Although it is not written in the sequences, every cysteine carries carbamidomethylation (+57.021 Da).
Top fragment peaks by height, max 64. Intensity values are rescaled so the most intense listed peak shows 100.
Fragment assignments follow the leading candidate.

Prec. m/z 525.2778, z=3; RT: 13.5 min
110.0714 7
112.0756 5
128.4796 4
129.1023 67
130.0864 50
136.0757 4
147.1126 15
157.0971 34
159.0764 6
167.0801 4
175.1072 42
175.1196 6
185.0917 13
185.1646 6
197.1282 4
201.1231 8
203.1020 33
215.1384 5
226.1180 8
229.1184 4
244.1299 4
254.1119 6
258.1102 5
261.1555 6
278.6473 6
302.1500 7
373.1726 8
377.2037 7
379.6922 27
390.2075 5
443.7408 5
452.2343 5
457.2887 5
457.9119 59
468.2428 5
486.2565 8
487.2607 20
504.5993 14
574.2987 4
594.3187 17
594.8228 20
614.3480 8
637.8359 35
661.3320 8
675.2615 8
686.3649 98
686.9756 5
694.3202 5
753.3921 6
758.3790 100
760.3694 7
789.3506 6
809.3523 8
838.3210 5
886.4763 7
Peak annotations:
m/z 175.11: a2
m/z 175.12: y1
m/z 185.09: b2-H2O
m/z 197.13: int. TL-H2O
m/z 203.10: b2
m/z 215.14: int. TL
m/z 278.65: y5-H2O^2+
m/z 373.17: int. TPSS
m/z 379.69: y7^2+
m/z 390.21: y3
m/z 443.74: y8^2+
m/z 457.91: y13^3+
m/z 486.26: int. PSSTL
m/z 487.26: y4
m/z 574.30: y5
m/z 594.32: y11^2+
m/z 594.82: y11^2+ M+1
m/z 614.35: int. PSSTLK
m/z 637.84: y12^2+
m/z 661.33: y6
m/z 686.36: y13^2+
m/z 758.38: y7
m/z 886.48: y8
Hits:
1) TTPSSTLKPSSPSQR (99%)
PTMs: none
Error: +0.5 ppm
Explained intensity: 62%
Bonds covered: 10 of 14
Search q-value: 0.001

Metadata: Sample organism: Nezara viridula. Sample conditions: material: salivary glands; sex and stage: mature female; extract: soluble protein extract, trypsin digest. The protein sample was treated with trypsin for digestion. Analysis was carried out on Q Exactive Plus.